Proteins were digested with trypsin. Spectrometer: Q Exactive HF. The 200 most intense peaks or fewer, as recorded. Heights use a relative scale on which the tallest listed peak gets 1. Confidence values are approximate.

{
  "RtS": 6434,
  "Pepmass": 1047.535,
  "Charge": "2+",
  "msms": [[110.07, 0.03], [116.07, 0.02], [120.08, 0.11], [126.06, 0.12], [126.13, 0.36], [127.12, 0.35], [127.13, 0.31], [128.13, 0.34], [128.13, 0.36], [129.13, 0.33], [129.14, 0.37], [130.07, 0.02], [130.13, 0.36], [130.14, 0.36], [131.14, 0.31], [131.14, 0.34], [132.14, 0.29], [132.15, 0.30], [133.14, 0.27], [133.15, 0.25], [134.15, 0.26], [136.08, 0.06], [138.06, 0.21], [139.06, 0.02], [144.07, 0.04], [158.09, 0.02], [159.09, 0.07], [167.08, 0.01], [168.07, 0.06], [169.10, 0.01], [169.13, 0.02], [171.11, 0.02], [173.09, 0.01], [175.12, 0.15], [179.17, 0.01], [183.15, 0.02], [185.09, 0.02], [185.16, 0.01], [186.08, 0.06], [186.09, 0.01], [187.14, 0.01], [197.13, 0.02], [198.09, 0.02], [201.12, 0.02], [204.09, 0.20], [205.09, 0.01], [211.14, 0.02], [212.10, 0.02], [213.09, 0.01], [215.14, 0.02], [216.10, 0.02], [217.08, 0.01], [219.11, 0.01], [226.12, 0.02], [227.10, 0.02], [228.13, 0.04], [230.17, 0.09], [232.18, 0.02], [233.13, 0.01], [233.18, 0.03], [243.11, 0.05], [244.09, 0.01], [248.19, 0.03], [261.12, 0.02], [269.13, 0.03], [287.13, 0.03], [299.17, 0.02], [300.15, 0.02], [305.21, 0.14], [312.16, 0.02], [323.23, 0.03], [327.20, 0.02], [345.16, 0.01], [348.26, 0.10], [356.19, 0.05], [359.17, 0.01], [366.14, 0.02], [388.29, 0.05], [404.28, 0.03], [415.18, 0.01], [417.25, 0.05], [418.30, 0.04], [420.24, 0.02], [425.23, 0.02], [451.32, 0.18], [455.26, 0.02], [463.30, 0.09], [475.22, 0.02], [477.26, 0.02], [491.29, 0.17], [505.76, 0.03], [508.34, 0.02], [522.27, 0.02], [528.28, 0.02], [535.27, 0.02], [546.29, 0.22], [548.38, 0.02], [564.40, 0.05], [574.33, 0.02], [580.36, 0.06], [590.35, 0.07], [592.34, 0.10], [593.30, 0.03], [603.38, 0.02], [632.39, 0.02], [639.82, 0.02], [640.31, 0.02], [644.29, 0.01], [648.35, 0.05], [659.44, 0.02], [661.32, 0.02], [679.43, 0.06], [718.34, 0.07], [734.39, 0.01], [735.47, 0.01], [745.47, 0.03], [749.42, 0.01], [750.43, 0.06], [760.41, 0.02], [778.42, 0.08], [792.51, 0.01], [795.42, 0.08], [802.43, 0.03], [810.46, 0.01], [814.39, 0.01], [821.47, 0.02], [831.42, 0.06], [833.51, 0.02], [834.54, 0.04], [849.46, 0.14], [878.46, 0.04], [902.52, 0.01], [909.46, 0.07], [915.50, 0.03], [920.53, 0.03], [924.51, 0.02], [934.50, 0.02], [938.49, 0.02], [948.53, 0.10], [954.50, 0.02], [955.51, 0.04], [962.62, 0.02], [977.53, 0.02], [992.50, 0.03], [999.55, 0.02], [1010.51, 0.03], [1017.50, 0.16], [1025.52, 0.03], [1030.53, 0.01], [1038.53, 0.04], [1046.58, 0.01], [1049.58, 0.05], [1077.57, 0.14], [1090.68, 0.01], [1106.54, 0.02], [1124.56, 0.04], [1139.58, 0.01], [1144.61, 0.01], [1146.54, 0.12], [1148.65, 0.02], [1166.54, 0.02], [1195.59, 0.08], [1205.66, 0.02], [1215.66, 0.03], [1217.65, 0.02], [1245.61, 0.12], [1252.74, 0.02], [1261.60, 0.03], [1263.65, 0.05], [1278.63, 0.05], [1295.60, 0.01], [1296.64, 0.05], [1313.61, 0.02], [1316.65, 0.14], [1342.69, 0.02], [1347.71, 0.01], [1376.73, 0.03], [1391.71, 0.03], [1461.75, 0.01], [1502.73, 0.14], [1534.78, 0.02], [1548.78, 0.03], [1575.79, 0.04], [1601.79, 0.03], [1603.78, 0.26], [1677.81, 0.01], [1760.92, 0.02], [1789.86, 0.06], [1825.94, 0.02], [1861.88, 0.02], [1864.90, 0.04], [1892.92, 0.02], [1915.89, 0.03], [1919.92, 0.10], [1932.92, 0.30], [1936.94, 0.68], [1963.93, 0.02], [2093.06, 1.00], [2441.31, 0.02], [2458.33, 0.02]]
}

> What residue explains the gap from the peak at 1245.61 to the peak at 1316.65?
gap=71.04; residue=alanine (A); residue mass=71.04

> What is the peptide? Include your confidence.
1. (tmtpro)-WTWAVEWLGDELER	0.99

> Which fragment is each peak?
ion	m/z
tag reporter	126.13
tag reporter	127.12
tag reporter	127.13
tag reporter	128.13
tag reporter	128.13
tag reporter	129.13
tag reporter	129.14
tag reporter	130.13
tag reporter	130.14
tag reporter	131.14
tag reporter	131.14
tag reporter	132.14
tag reporter	132.15
tag reporter	133.14
tag reporter	133.15
tag reporter	134.15
y1-NH3	158.09
immonium W	159.09
y1	175.12
y2-NH3	287.13
AVE internal	300.15
intact tag	305.21
TWA internal	359.17
LGDE internal	415.18
y3	417.25
a1	463.30
b1	491.29
y4-H2O	528.28
y4	546.29
b2-H2O	574.33
b2	592.34
y5-NH3	644.29
y5	661.32
y6	718.34
a3	750.43
b3-H2O	760.41
b3	778.42
y7-NH3	814.39
a4	821.47
y7	831.42
b4	849.46
a5	920.53
b5	948.53
y8	1017.50
p-H2O++	1038.53
a6	1049.58
b6	1077.57
y9	1146.54
y10	1245.61
b7	1263.65
y11	1316.65
b8	1376.73
y12	1502.73
b10	1548.78
y13	1603.78

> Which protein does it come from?
ubiquitinyl hydrolase 1 (Usp9x, A0A0G2K2C7), residues 2420 to 2433 (other genes whose proteins hold it: 1).

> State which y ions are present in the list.
y1, y3, y4, y5, y6, y7, y8, y9, y10, y11, y12 and y13.

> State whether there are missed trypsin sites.
Missed sites: 0.

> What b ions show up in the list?
b1, b2, b3, b4, b5, b6, b7, b8 and b10.